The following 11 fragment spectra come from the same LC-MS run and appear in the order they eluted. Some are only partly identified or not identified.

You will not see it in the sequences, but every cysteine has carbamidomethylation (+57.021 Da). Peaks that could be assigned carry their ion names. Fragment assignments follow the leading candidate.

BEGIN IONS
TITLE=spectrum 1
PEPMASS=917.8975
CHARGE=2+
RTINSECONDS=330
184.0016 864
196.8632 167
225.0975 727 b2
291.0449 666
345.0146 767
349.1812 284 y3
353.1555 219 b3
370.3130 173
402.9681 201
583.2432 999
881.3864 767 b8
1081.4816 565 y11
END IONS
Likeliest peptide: SHQEDRAGHGHSADSSR selected as M+1
Est. probability: 75%

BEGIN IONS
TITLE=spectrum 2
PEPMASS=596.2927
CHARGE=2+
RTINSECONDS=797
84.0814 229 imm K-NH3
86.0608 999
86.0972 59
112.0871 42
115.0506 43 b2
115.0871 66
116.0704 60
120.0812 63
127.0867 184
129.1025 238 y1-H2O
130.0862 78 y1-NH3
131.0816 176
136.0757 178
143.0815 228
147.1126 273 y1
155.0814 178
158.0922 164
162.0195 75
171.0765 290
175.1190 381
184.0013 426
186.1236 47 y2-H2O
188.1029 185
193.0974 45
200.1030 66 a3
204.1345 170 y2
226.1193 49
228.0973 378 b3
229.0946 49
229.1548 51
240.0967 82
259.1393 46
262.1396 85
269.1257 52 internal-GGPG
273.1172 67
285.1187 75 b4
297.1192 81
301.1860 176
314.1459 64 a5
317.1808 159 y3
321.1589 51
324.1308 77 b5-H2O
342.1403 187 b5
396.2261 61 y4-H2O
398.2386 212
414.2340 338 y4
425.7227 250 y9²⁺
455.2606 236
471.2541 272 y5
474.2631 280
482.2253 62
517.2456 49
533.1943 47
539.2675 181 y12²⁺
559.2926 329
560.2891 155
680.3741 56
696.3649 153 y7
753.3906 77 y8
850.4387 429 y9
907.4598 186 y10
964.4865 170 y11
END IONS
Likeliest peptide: GGP(ox)GGPGPQGPP(ox)GK
Est. probability: 65%

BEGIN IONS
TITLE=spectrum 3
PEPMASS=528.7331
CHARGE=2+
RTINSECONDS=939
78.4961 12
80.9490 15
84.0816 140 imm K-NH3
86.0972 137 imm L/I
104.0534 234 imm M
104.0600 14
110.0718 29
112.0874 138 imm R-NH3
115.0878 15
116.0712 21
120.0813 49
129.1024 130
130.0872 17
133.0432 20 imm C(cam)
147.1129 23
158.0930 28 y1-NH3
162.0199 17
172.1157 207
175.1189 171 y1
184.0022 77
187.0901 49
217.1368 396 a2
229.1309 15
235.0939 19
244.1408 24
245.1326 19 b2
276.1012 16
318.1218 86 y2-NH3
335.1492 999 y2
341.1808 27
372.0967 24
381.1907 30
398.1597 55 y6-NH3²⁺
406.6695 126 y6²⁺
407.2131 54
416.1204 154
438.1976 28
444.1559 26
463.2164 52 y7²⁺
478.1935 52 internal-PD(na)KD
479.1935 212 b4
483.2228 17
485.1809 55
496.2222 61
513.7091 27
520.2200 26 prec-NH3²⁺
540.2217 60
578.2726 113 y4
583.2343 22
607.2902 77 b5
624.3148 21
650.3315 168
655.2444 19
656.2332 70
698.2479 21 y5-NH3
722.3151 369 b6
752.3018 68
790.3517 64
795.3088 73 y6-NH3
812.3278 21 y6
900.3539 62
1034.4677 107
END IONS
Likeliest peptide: MLPDKDCR + a sodium ion in place of a proton (+21.982 Da) (site open)
Est. probability: 90%

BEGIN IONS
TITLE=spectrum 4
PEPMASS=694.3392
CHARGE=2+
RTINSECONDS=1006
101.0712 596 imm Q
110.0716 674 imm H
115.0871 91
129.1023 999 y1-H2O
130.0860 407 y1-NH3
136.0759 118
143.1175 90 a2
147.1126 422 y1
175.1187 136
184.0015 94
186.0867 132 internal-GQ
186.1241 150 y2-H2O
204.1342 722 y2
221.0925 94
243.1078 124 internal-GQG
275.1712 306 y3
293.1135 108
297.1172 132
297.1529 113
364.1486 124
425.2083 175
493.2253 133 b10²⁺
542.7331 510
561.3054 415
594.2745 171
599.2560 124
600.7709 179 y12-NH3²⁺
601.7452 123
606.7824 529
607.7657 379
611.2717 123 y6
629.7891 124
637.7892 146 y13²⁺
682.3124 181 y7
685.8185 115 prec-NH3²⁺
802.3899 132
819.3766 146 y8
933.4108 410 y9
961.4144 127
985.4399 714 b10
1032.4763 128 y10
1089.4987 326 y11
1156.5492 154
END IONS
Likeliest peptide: LGQGVNHAADQAGK plus a sodium ion in place of a proton (+21.982 Da), site not determined
Est. probability: 90%

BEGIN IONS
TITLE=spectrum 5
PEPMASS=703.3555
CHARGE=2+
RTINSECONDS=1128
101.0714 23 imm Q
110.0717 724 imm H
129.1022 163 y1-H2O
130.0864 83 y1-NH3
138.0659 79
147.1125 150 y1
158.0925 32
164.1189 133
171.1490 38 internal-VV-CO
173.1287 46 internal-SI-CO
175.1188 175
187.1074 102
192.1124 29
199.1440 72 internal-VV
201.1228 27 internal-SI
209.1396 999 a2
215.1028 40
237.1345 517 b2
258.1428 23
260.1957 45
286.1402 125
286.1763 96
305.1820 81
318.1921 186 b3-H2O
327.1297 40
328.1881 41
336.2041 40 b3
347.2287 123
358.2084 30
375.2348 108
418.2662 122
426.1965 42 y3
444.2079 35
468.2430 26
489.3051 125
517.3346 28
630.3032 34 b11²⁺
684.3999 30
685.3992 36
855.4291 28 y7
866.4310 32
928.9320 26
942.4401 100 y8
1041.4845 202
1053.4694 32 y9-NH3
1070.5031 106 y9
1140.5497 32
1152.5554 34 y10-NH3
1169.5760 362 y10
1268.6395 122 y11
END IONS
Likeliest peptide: HVVQSISTQQEK with a sodium ion in place of a proton (+21.982 Da) (unlocalised)
Est. probability: 90%

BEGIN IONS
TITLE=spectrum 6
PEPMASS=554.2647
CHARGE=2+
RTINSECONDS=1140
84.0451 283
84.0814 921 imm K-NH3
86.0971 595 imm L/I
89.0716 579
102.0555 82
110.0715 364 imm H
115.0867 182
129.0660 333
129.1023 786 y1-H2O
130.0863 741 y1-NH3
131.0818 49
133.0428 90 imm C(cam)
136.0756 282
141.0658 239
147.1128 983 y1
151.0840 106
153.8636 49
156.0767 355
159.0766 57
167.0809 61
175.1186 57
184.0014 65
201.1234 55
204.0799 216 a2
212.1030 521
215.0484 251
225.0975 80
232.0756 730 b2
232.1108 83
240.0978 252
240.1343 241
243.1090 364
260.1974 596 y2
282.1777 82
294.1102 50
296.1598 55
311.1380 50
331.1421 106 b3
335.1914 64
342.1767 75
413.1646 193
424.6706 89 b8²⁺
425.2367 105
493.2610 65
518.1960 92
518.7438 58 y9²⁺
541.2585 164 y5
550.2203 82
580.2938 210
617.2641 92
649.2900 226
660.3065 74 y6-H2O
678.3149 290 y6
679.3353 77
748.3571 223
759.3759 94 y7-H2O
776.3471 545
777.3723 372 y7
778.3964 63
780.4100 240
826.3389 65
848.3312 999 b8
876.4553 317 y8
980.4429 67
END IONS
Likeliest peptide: ACVVHGSDLK + a sodium ion in place of a proton (+21.982 Da) (site open)
Est. probability: 90%

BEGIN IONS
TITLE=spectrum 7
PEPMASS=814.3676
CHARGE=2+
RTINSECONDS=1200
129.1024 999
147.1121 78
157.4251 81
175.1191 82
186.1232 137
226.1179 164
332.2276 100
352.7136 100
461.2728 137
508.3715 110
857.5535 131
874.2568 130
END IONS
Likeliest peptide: no reliable match

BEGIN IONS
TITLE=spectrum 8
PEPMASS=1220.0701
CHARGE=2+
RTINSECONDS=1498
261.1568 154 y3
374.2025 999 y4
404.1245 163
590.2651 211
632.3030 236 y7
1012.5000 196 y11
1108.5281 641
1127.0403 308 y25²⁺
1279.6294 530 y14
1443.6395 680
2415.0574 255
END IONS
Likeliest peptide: GEP(ox)GPQGHAGAQGPP(ox)GPP(ox)GINGSP(ox)GGK
Est. probability: 30%

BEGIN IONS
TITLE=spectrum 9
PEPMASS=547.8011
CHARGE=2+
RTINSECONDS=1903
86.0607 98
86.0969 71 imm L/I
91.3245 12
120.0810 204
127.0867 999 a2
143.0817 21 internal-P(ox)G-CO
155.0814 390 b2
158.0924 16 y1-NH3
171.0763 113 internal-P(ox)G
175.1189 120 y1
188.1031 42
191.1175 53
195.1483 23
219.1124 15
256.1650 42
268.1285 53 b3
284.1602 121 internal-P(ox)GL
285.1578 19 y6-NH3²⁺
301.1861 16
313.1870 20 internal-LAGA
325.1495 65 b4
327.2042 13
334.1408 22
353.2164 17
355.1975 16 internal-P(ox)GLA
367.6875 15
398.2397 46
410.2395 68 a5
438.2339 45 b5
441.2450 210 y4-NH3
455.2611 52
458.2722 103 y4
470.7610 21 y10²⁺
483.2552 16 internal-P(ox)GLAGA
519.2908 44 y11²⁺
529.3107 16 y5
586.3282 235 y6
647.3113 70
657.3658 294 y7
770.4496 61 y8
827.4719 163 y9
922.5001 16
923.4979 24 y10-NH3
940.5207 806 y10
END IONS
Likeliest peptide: GPP(ox)GLAGAP(ox)GLR
Est. probability: 75%

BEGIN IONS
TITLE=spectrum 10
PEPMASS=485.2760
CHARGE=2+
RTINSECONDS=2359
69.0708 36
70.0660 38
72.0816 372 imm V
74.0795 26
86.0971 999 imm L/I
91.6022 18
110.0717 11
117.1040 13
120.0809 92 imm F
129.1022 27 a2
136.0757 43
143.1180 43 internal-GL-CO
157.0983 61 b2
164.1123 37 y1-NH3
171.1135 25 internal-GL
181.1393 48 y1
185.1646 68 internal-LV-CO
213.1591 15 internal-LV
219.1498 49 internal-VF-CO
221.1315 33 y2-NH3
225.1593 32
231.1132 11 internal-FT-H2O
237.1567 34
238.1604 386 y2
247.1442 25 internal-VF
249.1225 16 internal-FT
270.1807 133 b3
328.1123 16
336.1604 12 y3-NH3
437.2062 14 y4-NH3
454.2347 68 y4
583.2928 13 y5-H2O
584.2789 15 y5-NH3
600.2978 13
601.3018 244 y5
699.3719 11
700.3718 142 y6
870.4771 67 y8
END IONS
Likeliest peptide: VGLVFTDGR(+6)
Est. probability: 50%
Competing matches: VGIVFTDGR(+6) (prob. 50%)
Leucine and isoleucine cannot be told apart here.

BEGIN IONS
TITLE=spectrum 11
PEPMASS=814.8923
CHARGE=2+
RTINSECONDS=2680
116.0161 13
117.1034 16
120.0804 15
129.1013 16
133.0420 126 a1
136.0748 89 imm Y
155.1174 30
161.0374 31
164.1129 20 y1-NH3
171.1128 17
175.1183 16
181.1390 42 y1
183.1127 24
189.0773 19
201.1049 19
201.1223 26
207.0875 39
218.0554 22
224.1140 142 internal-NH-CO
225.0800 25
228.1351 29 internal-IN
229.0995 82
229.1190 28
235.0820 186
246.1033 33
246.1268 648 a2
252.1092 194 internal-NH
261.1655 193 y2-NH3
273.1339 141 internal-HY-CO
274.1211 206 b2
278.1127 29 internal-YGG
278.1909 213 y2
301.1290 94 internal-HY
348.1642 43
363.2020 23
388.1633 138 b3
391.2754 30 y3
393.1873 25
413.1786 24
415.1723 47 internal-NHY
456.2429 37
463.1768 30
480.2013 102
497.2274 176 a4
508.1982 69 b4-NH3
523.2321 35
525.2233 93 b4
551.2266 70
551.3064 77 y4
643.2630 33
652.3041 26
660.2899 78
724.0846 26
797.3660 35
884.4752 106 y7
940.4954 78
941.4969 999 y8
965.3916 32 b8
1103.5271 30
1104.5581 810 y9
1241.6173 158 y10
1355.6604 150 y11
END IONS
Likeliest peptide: CINHYGGYLCLPR(+6)
Est. probability: 99%
Explained intensity: 79%

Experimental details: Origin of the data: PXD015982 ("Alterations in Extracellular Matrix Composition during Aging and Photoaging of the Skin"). Sample species: Homo sapiens. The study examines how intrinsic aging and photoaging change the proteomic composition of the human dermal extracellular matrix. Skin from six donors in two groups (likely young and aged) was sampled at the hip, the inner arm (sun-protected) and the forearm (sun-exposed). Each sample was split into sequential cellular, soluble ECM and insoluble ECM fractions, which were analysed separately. Cryo-milled skin was extracted step-wise into a cellular fraction (NaCl/CHAPS), a soluble ECM fraction (chaotrope) and an insoluble ECM fraction (CNBr digest). Each fraction was digested by FASP with trypsin and analysed by nanoLC C18 120-min gradient on an LTQ Orbitrap Velos with top-20 CID. enzyme=trypsin. For these measurements the instrument was LTQ Orbitrap Velos.